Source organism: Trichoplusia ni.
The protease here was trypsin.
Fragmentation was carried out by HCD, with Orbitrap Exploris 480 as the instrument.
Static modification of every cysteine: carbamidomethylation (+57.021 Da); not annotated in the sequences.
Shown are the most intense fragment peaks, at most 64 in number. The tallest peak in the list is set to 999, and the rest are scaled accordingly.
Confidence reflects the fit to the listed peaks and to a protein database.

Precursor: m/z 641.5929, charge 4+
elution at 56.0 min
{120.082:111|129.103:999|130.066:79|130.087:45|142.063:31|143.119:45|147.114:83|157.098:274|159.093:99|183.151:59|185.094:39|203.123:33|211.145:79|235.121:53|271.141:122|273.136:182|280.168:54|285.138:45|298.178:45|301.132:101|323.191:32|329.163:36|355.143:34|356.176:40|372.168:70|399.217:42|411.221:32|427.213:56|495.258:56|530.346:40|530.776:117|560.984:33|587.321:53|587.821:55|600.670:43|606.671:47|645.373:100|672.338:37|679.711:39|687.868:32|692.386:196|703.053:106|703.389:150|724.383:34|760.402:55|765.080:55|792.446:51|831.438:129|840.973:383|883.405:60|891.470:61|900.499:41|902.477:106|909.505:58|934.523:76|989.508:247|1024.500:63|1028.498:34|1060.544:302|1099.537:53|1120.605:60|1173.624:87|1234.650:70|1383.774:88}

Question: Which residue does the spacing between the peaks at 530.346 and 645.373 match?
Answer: The separation is 115.027, consistent with aspartate (D) at residue mass 115.027.

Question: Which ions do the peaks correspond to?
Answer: 120.082 immonium F; 129.103 a2; 130.087 y1-17; 147.114 y1; 157.098 b2; 159.093 immonium W; 183.151 int. LP-28; 185.094 int. PS; 211.145 int. LP; 235.121 int. HP; 271.141 b3; 273.136 int. NW-28; 280.168 int. PSL-18; 285.138 int. FH; 298.178 int. PSL; 301.132 int. NW; 323.191 y5^2; 329.163 int. WAA; 356.176 int. AFH; 372.168 int. NWA; 427.213 int. AAFH; 495.258 y9^2; 530.346 y4; 530.776 y10^2; 560.984 y16^3; 587.321 y11^2; 587.821 y11^2 isotope; 606.671 y17^3; 645.373 y5; 692.386 y13^2; 703.053 y20^3; 703.389 y20^3 isotope; 760.402 y6; 765.080 y21^3; 792.446 y15^2; 831.438 y7; 840.973 y16^2; 900.499 y17-18^2; 902.477 y8; 909.505 y17^2; 989.508 y9; 1060.544 y10; 1173.624 y11; 1383.774 y13

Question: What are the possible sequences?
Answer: {"GVNWAAFHPSLPLIASAADDRQVK": 0.99}

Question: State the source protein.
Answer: Coatomer subunit alpha (LOC113495443, A0A7E5VNQ1), residues 214 to 237.